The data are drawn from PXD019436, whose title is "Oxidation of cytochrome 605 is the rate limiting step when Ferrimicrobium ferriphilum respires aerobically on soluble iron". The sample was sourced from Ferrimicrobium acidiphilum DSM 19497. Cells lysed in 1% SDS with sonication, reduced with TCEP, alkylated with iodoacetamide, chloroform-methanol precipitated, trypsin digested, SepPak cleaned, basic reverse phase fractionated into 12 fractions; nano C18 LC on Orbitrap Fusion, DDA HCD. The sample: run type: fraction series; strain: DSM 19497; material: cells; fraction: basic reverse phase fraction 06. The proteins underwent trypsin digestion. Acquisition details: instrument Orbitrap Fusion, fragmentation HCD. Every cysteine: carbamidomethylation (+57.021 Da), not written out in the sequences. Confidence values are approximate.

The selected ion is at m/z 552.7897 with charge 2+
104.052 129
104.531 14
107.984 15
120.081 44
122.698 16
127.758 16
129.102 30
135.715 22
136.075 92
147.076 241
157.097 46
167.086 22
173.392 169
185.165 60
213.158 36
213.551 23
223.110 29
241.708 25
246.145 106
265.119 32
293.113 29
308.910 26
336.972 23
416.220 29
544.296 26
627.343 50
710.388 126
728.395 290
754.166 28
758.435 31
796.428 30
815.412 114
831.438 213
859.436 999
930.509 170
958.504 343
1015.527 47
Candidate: IRVEETMVGA
Posterior probability: 99%
Modifications: none
Formula: C46H81N13O16S
Mass error: +0.3 ppm
Intensity explained: 75%
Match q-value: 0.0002
Protein match: Succinate--CoA ligase [ADP-forming] subunit beta (sucC, A0A0D8FTE7)
Position in protein: 361-370
Observed mass: 1103.565 Da
Residues the ladder does not order: I1-E5
Fragment assignments:
104.052 129 Imm-M
104.531 14 ?
107.984 15 ?
120.081 44 ?
122.698 16 ?
127.758 16 ?
129.102 30 int(VG-CO)
135.715 22 ?
136.075 92 ?
147.076 241 y_2
157.097 46 int(VG)
167.086 22 ?
173.392 169 ?
185.165 60 ?
213.158 36 ?
213.551 23 ?
223.110 29 ?
241.708 25 ?
246.145 106 y_3
265.119 32 ?
293.113 29 ?
308.910 26 ?
336.972 23 ?
416.220 29 ?
544.296 26 ?
627.343 50 b_5
710.388 126 b_6-H2O
728.395 290 b_6
754.166 28 ?
758.435 31 ?
796.428 30 ?
815.412 114 ?
831.438 213 a_7
859.436 999 b_7
930.509 170 a_8
958.504 343 b_8
1015.527 47 b_9